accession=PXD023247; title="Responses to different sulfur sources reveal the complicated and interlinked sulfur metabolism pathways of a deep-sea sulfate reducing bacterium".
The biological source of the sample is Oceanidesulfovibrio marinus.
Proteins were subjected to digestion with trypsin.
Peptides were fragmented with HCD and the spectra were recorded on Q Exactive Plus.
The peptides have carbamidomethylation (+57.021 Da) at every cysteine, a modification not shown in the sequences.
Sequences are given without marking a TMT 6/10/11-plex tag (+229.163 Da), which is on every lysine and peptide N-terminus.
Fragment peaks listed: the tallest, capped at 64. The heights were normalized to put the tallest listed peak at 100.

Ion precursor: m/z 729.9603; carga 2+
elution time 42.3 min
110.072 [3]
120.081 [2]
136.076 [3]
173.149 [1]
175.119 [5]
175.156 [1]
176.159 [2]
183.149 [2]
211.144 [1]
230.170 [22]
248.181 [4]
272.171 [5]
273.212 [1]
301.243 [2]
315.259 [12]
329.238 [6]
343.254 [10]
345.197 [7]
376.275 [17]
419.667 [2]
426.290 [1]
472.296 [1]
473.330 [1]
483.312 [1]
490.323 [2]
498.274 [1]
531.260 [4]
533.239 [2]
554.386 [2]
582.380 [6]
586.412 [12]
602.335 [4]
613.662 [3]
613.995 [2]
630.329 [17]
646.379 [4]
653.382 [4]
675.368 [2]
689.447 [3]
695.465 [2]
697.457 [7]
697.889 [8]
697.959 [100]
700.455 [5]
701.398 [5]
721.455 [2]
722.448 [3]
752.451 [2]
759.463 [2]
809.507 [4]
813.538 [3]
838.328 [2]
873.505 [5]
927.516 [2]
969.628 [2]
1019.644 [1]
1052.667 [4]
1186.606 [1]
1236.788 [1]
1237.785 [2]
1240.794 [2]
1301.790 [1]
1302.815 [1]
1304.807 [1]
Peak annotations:
mz,ion
230.17,cleaved tag
315.26,a_1
343.25,b_1
376.28,y_1
426.29,b_2-CH4SO
483.31,b_3-CH4SO
582.38,b_4-CH4SO
586.41,y_3
646.38,b_4
695.47,b_5-CH4SO
697.96,p-CH4SO²⁺
700.46,y_4
759.46,b_5
809.51,b_6-CH4SO
813.54,y_5
873.51,b_6
969.63,y_7
1019.64,b_8-CH4SO
1052.67,y_8-CH4SO
Sequence: IM[Oxidation]GVLNPIK
Estimated probability: 99%
Modified residues: oxidation on M2; Calculated monoisotopic mass: 1457.9046 Da; Precursor error: +1.0 ppm; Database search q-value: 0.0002; Source protein: Glutamine--tRNA ligase (glnS, A0ABX6NML9); Protein positions: 346-354; Residues whose order the peaks leave open: G3-V4, P7-I8